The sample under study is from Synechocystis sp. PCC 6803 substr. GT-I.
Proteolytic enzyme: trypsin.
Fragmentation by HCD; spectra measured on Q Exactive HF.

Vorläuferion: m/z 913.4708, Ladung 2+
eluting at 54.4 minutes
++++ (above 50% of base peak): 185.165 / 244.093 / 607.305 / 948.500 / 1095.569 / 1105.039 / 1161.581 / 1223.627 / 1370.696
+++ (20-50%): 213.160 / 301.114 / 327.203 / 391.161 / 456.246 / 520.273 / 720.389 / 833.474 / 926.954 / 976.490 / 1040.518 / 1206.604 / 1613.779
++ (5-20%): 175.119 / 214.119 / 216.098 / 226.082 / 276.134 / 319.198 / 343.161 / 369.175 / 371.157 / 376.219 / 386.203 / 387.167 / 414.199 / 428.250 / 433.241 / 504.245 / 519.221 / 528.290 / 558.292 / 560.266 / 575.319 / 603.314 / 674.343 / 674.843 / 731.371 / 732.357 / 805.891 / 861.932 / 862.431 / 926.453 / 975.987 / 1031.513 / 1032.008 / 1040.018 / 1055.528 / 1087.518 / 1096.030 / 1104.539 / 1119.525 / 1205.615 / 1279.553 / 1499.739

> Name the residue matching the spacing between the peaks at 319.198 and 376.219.
A difference of 57.021 is observed; it matches glycine (G), residue mass 57.021.

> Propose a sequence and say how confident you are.
LVNEFQFDLISSGGTAK
Assignment confidence: 99%
Alternatives: none close

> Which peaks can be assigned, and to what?
319.198 y3+
376.219 y4+
433.241 y5+
520.273 y6+
607.305 y7+
720.389 y8+
833.474 y9+
948.500 y10+
1095.569 y11+
1223.627 y12+
1370.696 y13+
1499.739 y14+
1613.779 y15+
213.160 b2+
327.203 b3+
456.246 b4+
603.314 b5+
731.371 b6+
1205.615 y12-H2O+
1206.604 y12-NH3+
185.165 a2+
428.250 a4+
575.319 a5+
214.119 internal VN
216.098 internal GGT
226.082 internal NE-H2O
244.093 internal NE
276.134 internal FQ
343.161 internal VNE
391.161 internal NEF
504.245 internal QFDL
519.221 internal NEFQ

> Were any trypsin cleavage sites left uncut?
The peptide contains none.

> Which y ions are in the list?
y3, y4, y5, y6, y7, y8, y9, y10, y11, y12, y13, y14 and y15.